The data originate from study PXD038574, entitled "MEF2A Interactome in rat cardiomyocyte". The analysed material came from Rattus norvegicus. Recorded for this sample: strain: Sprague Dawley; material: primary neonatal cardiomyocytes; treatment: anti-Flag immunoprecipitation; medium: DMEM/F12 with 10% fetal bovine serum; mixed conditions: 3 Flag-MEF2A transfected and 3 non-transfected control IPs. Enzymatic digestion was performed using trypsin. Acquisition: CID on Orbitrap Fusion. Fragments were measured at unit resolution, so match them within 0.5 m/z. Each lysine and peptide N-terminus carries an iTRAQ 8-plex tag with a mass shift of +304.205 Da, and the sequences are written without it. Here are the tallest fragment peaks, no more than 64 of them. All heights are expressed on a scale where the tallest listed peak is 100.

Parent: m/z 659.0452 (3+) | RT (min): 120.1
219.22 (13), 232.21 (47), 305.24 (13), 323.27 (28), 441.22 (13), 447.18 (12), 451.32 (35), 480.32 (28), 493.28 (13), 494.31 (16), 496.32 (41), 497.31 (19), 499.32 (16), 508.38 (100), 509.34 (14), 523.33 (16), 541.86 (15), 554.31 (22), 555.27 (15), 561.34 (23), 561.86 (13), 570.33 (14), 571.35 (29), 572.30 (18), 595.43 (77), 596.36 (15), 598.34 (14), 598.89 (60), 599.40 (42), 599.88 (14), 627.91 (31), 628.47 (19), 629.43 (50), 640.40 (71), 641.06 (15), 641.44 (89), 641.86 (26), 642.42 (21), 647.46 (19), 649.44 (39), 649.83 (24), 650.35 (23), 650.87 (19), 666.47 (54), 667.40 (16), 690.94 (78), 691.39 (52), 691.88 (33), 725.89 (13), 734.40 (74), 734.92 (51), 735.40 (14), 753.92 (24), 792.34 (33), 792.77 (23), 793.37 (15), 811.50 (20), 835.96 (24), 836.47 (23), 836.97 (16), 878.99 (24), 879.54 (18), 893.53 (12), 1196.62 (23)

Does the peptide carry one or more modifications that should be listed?
Yes. To be listed: oxidation on M1.

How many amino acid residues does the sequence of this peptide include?
It contains 14 residues.

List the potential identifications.
1. M[Oxidation]FLVGLTGGIASGK - near certain

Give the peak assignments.
m/z 508.38: y2
m/z 690.94: b11++
m/z 595.43: y3
m/z 734.40: b12++
m/z 598.89: b9++
m/z 666.47: y4
m/z 599.40: b2
m/z 649.44: y4-NH3
m/z 451.32: y1
m/z 571.35: a2
m/z 836.47: y6
m/z 561.34: b8-H2O++
m/z 1196.62: b9
m/z 554.31: y9++
m/z 811.50: b4
m/z 667.40: y4 13C
m/z 541.86: b7++
m/z 596.36: y3 13C
m/z 570.33: b8++
m/z 509.34: y2 13C
m/z 893.53: y7
m/z 447.18: y7++

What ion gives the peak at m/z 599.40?
The peak at m/z 599.40 is the ion b2, which here means the first 2 residues (MF), charge 1+.